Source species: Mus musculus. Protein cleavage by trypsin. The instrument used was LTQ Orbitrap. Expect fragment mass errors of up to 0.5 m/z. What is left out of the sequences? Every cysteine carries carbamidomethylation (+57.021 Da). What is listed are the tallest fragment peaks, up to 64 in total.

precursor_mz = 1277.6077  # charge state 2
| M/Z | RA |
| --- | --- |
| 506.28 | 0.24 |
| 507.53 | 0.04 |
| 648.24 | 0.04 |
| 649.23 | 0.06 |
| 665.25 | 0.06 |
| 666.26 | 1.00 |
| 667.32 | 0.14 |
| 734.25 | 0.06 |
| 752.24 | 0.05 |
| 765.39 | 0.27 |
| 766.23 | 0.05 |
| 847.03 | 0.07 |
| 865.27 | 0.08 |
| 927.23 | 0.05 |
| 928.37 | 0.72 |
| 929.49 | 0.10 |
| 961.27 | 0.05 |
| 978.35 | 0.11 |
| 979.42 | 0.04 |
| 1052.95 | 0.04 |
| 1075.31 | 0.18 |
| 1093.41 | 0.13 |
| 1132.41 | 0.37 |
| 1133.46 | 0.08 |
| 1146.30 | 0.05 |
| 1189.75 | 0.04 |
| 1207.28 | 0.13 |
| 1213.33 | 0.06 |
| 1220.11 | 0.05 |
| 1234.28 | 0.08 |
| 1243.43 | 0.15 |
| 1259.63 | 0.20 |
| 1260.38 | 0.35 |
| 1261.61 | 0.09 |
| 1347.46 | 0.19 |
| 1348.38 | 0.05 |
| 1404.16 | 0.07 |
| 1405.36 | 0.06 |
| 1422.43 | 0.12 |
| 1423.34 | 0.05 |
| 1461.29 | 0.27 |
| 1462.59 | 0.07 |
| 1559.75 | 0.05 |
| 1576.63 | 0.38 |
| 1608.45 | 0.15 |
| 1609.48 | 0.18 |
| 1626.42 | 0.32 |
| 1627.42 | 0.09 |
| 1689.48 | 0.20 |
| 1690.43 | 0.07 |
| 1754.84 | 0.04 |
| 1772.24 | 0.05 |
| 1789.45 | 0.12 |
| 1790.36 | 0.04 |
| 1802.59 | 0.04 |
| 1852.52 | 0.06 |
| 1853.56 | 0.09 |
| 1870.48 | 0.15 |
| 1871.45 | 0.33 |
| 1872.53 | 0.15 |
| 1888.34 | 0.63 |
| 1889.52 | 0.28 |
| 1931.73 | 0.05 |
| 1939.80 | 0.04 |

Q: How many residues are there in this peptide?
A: Residues: 21.

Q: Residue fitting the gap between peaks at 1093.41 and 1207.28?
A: The gap is 113.87, which matches asparagine (N), residue mass 114.04.

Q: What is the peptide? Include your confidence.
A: SQMIYEIIDNSQGFYVCPVER(+6) (99%)

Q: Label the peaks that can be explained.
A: 506.28 [y4] | 666.26 [y5] | 765.39 [y6] | 928.37 [y7] | 1132.41 [y9] | 1260.38 [y10] | 1347.46 [y11] | 1576.63 [y13] | 1689.48 [y14] | 1802.59 [y15] | 1931.73 [y16] | 752.24 [b6] | 865.27 [b7] | 978.35 [b8] | 1093.41 [b9] | 1207.28 [b10] | 1422.43 [b12] | 1626.42 [b14] | 1789.45 [b15] | 648.24 [y5-18] | 649.23 [y5-17] | 1243.43 [y10-17] | 665.25 [y11-18^2+] | 734.25 [b6-18] | 847.03 [b7-18] | 961.27 [b8-17] | 1462.59 [b13-17] | 1608.45 [b14-18] | 1609.48 [b14-17] | 1075.31 [y8 or b9-18] | 1461.29 [y12 or b13-18] | 667.32 [y5 13C] | 766.23 [y6 13C] | 929.49 [y7 13C] | 979.42 [b8 13C] | 1133.46 [y9 13C] | 1348.38 [y11 13C] | 1423.34 [b12 13C] | 1627.42 [b14 13C] | 1690.43 [y14 13C] | 1790.36 [b15 13C]

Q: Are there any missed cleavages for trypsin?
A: There are none.

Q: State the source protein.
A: Phosphoserine aminotransferase (Psat1, Q99K85), residues 275 to 295.

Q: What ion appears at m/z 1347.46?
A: m/z: 1347.46 | Ion: y11 | Description: the last 11 residues (SQGFYVCPVER), charge 1+